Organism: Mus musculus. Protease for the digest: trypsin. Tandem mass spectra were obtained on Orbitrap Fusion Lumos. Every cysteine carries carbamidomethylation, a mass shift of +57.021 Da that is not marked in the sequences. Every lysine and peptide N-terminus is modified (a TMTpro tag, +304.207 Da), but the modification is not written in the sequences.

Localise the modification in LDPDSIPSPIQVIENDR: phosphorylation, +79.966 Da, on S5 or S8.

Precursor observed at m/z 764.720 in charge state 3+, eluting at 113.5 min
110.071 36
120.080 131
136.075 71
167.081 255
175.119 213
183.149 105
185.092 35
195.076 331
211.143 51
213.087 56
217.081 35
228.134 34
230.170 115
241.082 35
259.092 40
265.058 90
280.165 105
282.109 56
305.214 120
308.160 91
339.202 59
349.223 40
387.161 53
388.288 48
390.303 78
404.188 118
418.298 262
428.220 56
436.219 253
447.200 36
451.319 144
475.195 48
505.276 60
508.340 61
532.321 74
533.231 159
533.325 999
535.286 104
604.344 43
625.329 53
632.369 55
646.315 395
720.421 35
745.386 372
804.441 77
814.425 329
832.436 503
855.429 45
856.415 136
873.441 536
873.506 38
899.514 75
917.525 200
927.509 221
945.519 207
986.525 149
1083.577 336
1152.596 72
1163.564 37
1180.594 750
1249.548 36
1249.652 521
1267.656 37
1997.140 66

S8, not S5, is consistent with b5 at 832.436 and b6 at 945.519. The answer is S8, corresponding to LDPDSIPS(ph)PIQVIENDR.

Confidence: 99%
Matched peaks: y1 (175.119); int. IP-CO (183.149); int. DP-CO (185.092); int. IP (211.143); int. DP (213.087); int. QV (228.134); int. PS(ph) (265.058); whole tag (305.214); int. PIQ (339.202); y3-NH3 (387.161); a1 (390.303); y3 (404.188); b1 (418.298); y7-H2O++ (428.220); int. IPS(ph)P (475.195); y4 (533.231); b2 (533.325); y11-H3PO4++ (625.329); y5 (646.315); y6 (745.386); a5 (804.441); b5-H2O (814.425); b5 (832.436); y7-H2O (855.429); y7-NH3 (856.415); y7 (873.441); a6 (917.525); b6-H2O (927.509); b6 (945.519); y8 (986.525); y9 (1083.577); y10-H3PO4 (1152.596); y11-H3PO4 (1249.652)